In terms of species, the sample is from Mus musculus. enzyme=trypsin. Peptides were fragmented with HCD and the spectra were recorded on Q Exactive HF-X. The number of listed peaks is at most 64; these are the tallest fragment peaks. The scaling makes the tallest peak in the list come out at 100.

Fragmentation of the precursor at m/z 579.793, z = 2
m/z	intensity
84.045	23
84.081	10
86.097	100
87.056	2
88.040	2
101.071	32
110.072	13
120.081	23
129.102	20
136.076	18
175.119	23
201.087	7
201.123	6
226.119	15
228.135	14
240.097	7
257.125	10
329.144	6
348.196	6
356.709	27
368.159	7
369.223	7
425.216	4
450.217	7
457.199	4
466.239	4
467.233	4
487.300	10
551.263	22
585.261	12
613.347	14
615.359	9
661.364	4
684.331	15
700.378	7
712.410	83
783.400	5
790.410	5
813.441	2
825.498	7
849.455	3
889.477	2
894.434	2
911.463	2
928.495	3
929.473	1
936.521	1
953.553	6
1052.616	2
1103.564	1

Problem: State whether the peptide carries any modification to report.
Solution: No.

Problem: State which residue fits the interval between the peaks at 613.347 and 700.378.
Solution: Spacing 87.031 -> serine (S), residue mass 87.032.

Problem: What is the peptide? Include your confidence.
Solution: ETDLSPFPPR
Probability correct: 98%
Alternative assignments: none in contention

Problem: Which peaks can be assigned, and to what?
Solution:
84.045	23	imm. E-H2O
84.081	10	?
86.097	100	imm. L/I
87.056	2	?
88.040	2	imm. D
101.071	32	?
110.072	13	?
120.081	23	imm. F
129.102	20	?
136.076	18	?
175.119	23	y1
201.087	7	?
201.123	6	?
226.119	15	?
228.135	14	?
240.097	7	?
257.125	10	?
329.144	6	?
348.196	6	?
356.709	27	?
368.159	7	?
369.223	7	y3
425.216	4	?
450.217	7	?
457.199	4	?
466.239	4	?
467.233	4	?
487.300	10	?
551.263	22	?
585.261	12	?
613.347	14	y5
615.359	9	?
661.364	4	?
684.331	15	?
700.378	7	y6
712.410	83	?
783.400	5	?
790.410	5	?
813.441	2	?
825.498	7	?
849.455	3	?
889.477	2	?
894.434	2	?
911.463	2	y8-NH3
928.495	3	y8
929.473	1	?
936.521	1	?
953.553	6	?
1052.616	2	?
1103.564	1	?
Apparently also in the isolation window: AEQQQVVQIPQQALR, charge 3, m/z 579.32; its peaks: b2 201.087 | b3 329.144 | y4 487.300 | b5 585.261 | y5 615.359 | b6 684.331 | y6 712.410 | b7 783.400 | y7 825.498 | y8 953.553 | y9 1052.616